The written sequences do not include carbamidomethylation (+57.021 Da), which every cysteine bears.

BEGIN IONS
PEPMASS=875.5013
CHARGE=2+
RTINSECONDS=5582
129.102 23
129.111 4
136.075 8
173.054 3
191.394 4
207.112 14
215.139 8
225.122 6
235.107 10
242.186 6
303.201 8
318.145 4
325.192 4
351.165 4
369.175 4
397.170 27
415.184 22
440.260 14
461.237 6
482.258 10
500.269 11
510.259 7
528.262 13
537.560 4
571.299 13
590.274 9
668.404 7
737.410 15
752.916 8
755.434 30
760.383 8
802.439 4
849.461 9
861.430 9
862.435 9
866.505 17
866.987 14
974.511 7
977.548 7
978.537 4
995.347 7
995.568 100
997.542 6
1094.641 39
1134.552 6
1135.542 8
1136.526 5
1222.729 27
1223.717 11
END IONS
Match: ELGDIKVPTLIMHGVK, probability 99%
Precursor mass error: +1.2 ppm
Explained intensity: 72%
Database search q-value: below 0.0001
Source protein: Hydrolase (BATR1942_03085, A0ABN3Z6U3)
Location: 204-219
Protein's organism: Bacillus atrophaeus
Neutral mass: 1748.988 Da
Peak assignments: 129.102: y1-18 | 173.054: int. GD | 215.139: a2 | 225.122: b2-18 | 242.186: int. IK | 303.201: y3 | 397.170: b4-18 | 415.184: b4 | 440.260: y4 | 500.269: a5 | 510.259: b5-18 | 528.262: b5 | 571.299: y5 | 668.404: y12^2 | 737.410: b7-18 | 752.916: b14^2 | 755.434: b7 | 802.439: b15^2 | 866.505: precursor-18^2 | 866.987: precursor-17^2 | 977.548: y9-18 | 978.537: y9-17 | 995.568: y9 | 1094.641: y10 | 1222.729: y11
Another precursor seems to contribute: SFTDYCLTGIEANEK, 2+, precursor 874.40. Ions: 235.107: b2 | 461.237: y4 | 590.274: y5 | 760.383: y7 | 861.430: y8 | 974.511: y9

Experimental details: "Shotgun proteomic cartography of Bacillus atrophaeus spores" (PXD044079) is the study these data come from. The sample was sourced from Bacillus atrophaeus ATCC 9372. Conditions of this sample: strain: ATCC 9372; material: spores; extract: SDS-PAGE single band, trypsin digest. Proteins were digested with trypsin. Recorded on Q Exactive HF.